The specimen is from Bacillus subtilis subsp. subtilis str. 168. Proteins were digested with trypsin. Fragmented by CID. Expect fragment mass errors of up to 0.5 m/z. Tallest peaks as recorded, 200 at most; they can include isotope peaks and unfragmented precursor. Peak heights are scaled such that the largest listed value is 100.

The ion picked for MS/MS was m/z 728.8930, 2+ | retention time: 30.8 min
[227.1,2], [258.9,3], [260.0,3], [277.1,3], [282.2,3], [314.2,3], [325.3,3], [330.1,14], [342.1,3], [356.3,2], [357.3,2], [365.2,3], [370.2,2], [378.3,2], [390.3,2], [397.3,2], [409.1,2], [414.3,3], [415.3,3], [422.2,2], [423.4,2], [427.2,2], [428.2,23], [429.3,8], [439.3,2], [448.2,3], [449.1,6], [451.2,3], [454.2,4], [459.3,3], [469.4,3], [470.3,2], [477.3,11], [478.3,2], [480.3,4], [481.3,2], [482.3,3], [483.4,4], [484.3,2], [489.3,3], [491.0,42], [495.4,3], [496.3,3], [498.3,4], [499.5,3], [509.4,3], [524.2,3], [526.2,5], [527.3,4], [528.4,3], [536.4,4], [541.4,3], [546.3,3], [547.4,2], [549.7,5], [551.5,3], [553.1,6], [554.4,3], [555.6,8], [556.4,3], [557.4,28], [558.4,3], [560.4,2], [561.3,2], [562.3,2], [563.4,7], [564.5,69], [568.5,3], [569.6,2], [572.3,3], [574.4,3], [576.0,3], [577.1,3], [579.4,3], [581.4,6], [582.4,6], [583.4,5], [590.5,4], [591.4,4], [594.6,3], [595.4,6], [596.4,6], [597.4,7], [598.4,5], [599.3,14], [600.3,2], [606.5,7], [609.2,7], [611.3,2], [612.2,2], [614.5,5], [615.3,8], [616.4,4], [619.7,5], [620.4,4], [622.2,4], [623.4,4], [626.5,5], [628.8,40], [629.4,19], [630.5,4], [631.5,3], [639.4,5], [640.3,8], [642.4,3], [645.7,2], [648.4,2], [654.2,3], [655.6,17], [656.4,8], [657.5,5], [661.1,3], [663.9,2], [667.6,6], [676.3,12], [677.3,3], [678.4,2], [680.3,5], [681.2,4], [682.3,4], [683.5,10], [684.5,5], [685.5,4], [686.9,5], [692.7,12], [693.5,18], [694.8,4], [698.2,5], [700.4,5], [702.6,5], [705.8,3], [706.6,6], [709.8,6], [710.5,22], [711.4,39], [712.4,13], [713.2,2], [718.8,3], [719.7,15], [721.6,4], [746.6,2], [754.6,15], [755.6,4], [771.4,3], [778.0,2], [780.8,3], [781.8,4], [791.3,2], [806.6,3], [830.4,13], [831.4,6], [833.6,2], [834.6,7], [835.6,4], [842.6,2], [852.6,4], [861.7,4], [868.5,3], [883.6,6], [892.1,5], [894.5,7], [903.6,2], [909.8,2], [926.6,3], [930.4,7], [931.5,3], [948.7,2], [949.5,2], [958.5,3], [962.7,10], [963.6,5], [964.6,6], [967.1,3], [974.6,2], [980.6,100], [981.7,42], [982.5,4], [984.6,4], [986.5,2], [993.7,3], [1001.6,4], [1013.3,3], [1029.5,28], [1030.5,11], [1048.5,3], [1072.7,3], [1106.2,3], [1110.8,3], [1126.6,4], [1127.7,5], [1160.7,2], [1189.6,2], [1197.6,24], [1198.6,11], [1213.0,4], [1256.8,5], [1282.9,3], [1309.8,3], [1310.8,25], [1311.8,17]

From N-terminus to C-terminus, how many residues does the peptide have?
Peptide length = 13 residues.

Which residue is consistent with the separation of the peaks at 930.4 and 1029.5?
The interval measures 99.1 and matches valine (V), residue mass 99.1.

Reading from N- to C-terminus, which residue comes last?
K (lysine).

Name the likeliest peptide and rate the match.
AEEFPEARVPAIK
Certainty: very high, 99%

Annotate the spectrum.
330.1 → b3
428.2 → y4
429.3 → y4 M+1
477.3 → b4
478.3 → b4 M+1
491.0 → y9++
546.3 → a5
564.5 → y10++
574.4 → b5
599.3 → b11++
628.8 → y11++
683.5 → y6
684.5 → y6 M+1
693.5 → y12++
754.6 → y7
755.6 → y7 M+1
883.6 → y8
930.4 → b8
931.5 → b8 M+1
962.7 → y9-H2O
980.6 → y9
981.7 → y9 M+1
1029.5 → b9
1030.5 → b9 M+1
1126.6 → b10
1127.7 → y10
1197.6 → b11
1198.6 → b11 M+1
1310.8 → b12
1311.8 → b12 M+1

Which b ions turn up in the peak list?
b3, b4, b5, b8, b9, b10, b11 and b12.

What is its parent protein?
Probable chaperone CsaA (csaA, P37584), residues 20 to 32.

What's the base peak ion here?
Peak at m/z 980.6, assigned y9: the last 9 residues (PEARVPAIK), charge 1+.

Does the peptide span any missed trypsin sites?
Missed cleavage count: 1; located after R8.